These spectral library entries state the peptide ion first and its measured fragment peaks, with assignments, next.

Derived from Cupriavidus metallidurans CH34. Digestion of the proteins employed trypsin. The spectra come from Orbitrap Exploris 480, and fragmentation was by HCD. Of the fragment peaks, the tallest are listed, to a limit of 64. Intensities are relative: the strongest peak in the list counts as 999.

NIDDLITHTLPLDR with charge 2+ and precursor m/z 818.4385
	155.118 70
	175.118 453 = y1
	183.114 121
	198.691 49
	200.139 916 = a2
	218.149 70
	228.134 396 = b2
	229.118 74 = internal ID
	239.114 80 = internal TH
	245.159 46
	343.161 113 = b3
	344.146 159 = internal IDD
	424.137 63
	426.240 118 = y7++
	441.162 94 = b4-NH3
	457.231 70 = internal IDDL
	458.187 546 = b4
	467.762 65 = y8-H2O++
	476.761 77 = y8++
	483.255 125 = y4-NH3
	500.282 459 = y4
	500.805 48
	526.251 80
	543.281 162
	554.248 57 = b5-NH3
	571.272 216 = b5
	589.845 88 = y10++
	613.366 188 = y5
	647.862 64
	704.868 66 = y12++
	714.413 539 = y6
	766.416 104
	809.929 115 = parent-NH3++
	833.475 58
	851.475 493 = y7
	852.466 144
	952.522 999 = y8
	1065.605 582 = y9
	1178.683 145 = y10
	1293.721 168 = y11
	1408.742 422 = y12
Confidence: 99%

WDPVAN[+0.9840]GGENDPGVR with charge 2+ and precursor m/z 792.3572
	159.091 84 = W immonium
	169.133 452 = internal PV-CO
	170.060 48
	175.119 135 = y1
	197.128 222 = internal PV
	201.124 24
	202.086 42
	212.102 22
	213.087 32 = internal DP
	214.097 29
	219.113 165
	226.118 55
	244.165 28
	267.081 22
	267.115 167
	268.166 102 = internal PVA
	285.087 126
	295.111 81
	302.113 96 = b2
	303.178 28
	312.155 39 = internal DPV
	354.177 43
	383.192 107 = internal DPVA
	399.166 43 = b3
	409.152 38
	411.234 76 = y4-NH3
	428.261 999 = y4
	466.240 38
	470.239 22 = a4
	498.233 26 = b4
	543.741 24 = y11++
	579.785 31
	588.294 55
	594.298 98
	595.294 37
	641.804 65 = y13++
	657.332 36 = y6
	659.231 26
	709.328 73
	729.389 40
	822.413 74
	823.405 52
	843.404 43 = y8
	855.349 74
	897.511 25
	898.529 27
	900.416 242 = y9
	933.454 27
	950.470 117
	1015.445 222 = y10
	1061.501 35
	1068.461 24 = y11-H2O
	1069.457 25 = y11-NH3
	1078.529 33
	1079.541 35
	1086.479 427 = y11
	1158.532 26
	1171.610 29
	1175.580 195
	1185.542 86 = y12
	1282.598 107 = y13
	1289.626 54
	1290.615 62
	1432.638 29
Confidence: 99%

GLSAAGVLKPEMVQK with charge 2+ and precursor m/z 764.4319
	157.134 61
	159.076 130 = internal SA
	159.092 61
	171.113 316 = b2
	185.129 98
	197.129 78
	201.123 78 = internal LS
	227.103 135 = internal PE
	228.134 157 = internal VQ
	230.113 66 = internal SAA
	239.149 66
	240.133 488 = b3-H2O
	242.186 122 = internal LK
	257.160 208 = y2-H2O
	258.144 637 = b3
	266.150 98
	269.125 92
	271.176 62
	272.172 72
	275.170 186 = y2
	283.176 63
	287.135 192 = internal SAAG
	311.170 301 = b4-H2O
	326.147 77
	329.185 127 = b4
	337.188 68
	358.143 158 = internal PEM
	368.192 80
	372.224 110 = a5
	374.239 73 = y3
	386.203 87
	400.219 73 = b5
	425.218 95
	429.225 87
	439.228 58 = b6-H2O
	454.267 59
	457.209 193 = internal PEMV
	505.279 134 = y4
	538.297 136 = b7-H2O
	556.311 107 = b7
	557.307 74
	564.831 72 = y10++
	585.298 181
	679.380 113 = y13++
	698.389 75
	713.369 112 = y6-H2O
	714.357 124 = y6-NH3
	731.374 999 = y6
	826.454 71
	842.443 77 = y7-NH3
	854.478 111
	859.469 375 = y7
	925.509 74
	972.551 368 = y8
	973.568 135
	982.541 66
	1023.577 72 = b11
	1071.609 84 = y9
	1128.643 410 = y10
	1154.613 67 = b12
	1199.676 238 = y11
	1253.699 79 = b13
	1270.709 72 = y12
	1357.750 71 = y13
Confidence: 99%